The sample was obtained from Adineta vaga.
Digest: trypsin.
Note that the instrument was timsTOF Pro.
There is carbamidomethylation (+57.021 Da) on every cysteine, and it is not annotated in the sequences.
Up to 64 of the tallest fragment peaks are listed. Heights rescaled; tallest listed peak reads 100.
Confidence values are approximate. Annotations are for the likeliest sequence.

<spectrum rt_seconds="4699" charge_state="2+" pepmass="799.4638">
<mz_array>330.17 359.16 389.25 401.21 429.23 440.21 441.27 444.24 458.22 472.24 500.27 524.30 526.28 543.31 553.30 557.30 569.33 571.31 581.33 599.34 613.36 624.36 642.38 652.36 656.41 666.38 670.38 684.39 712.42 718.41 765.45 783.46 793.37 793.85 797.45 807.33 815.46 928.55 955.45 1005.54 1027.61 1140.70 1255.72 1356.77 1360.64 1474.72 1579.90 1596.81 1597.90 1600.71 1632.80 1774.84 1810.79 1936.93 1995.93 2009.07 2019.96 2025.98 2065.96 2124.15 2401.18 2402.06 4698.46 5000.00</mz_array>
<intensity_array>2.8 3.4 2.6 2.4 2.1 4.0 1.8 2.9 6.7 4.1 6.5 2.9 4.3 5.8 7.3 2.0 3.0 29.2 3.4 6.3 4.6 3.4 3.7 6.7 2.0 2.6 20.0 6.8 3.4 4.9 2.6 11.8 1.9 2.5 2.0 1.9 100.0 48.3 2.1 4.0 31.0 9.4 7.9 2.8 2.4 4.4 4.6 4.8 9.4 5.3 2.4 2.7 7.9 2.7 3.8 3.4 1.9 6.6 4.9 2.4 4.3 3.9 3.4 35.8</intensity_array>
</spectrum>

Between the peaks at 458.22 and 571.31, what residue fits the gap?
Between the peaks lies a gap of 113.09, matching leucine or isoleucine (L/I), for which the residue mass is 113.08.

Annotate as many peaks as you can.
389.25 y3 +TIR, 718.41 y6 +TID, 815.46 y7 +P, 928.55 y8 +I, 1027.61 y9 +V, 1140.70 y10 +L, 1255.72 y11 +D, 1356.77 y12 +T, 458.22 b5, 571.31 b6 +L, 670.38 b7 +V, 783.46 b8 +I, 797.45 y7-H2O, 440.21 b5-H2O, 553.30 b6-H2O, 652.36 b7-H2O, 765.45 b8-H2O, 543.31 a6, 642.38 a7, 330.17 internal TDL, 359.16 internal AATD, 429.23 internal TDLV, 441.27 internal DLVI

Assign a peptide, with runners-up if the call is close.
* VAATDLVIPTIDTIR	high, 99%